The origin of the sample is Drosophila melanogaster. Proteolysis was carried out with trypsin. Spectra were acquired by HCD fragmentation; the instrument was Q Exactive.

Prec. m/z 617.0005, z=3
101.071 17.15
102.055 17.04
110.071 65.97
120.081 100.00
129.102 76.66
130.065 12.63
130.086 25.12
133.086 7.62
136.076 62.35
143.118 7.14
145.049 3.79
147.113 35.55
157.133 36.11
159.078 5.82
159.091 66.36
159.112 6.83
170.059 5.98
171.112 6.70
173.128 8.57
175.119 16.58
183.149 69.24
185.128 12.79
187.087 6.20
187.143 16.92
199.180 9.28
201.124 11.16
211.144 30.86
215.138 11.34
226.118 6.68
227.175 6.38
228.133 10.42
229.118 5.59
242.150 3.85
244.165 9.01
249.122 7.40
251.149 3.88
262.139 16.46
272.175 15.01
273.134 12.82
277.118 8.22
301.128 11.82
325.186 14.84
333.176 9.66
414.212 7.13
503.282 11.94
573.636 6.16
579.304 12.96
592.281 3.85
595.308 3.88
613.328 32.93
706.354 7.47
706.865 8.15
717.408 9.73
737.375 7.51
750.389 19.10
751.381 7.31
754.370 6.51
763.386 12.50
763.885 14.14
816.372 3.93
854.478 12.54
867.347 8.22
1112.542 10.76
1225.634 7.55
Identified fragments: immonium E = 102.055, immonium H = 110.071, y1-H2O+ = 129.102, y1-NH3+ = 130.086, int IG-CO = 143.118, y1+ = 147.113, int LA-CO = 157.133, immonium W = 159.091, int IG = 171.112, a2+ = 183.149, int LA = 185.128, int TI-CO = 187.143, b2+ = 211.144, int TI = 215.138, int IN = 228.133, int GLA = 242.150, y2+ = 262.139, int NW-CO = 273.134, int NW = 301.128, int PIN = 325.186, y3+ = 333.176, int INW = 414.212, y5+ = 503.282, y15+++ = 579.304, y11++ = 613.328, y12++ = 706.354, y7+ = 717.408, b13-NH3++ = 750.389, y13-H2O++ = 754.370, y13++ = 763.386, y13++ isotope = 763.885, y8+ = 854.478, y10+ = 1112.542, y11+ = 1225.634
Possible sequences:
1. LPINWLEEHTIGLADK [very strong, 99%]
Modified residues: none
Elemental formula: C85H133N21O25
Mass error: +0.8 ppm
Cleavages seen: 12 of 15
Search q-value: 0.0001
Source protein: Alpha-1,3/1,6-mannosyltransferase ALG2 (Alg2, Q95SA2)
Taxon: Drosophila melanogaster
Residues whose order the peaks leave open: T10-I11, G12-L13